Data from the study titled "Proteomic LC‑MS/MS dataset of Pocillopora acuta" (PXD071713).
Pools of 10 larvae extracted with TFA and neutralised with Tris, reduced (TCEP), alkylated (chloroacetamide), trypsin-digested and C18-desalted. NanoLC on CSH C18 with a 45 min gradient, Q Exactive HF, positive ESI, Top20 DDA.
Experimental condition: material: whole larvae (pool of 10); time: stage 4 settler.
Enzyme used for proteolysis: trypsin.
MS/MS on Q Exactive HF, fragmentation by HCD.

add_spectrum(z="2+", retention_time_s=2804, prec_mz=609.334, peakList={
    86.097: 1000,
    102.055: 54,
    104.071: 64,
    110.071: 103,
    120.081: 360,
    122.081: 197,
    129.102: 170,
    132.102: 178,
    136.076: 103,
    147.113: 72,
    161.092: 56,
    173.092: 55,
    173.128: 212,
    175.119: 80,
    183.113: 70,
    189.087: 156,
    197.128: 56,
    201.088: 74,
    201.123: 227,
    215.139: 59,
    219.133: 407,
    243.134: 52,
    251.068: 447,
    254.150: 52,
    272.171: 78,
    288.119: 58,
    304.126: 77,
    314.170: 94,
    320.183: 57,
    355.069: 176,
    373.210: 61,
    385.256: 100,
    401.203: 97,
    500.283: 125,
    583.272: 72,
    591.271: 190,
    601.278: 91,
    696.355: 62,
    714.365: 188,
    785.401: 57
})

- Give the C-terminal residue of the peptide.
  The residue is leucine or isoleucine (L/I).

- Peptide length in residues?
  Its length is 12 residues.

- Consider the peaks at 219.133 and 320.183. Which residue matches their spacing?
  Peak-to-peak difference 101.050; matches threonine (T), residue mass 101.048.

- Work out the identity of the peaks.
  {"132.102": "y1", "219.133": "y2", "320.183": "y3", "201.123": "b2", "401.203": "b4", "714.365": "b7", "373.210": "y4-18", "183.113": "b2-18", "254.150": "b3-18", "696.355": "b7-18", "173.128": "a2", "161.092": "int(TS-28)", "173.092": "int(AT)", "189.087": "int(TS)", "201.088": "int(AE)", "215.139": "int(EI-28)", "243.134": "int(EI)", "288.119": "int(SAE)", "314.170": "int(AEI)", "86.097": "imm. L/I", "102.055": "imm. E"}

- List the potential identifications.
  LSAEIEALATSL [secure]

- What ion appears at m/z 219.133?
  The identity of the m/z 219.133 peak is y2: the last 2 residues (SL), charge 1+.

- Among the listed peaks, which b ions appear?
  b2, b4 and b7.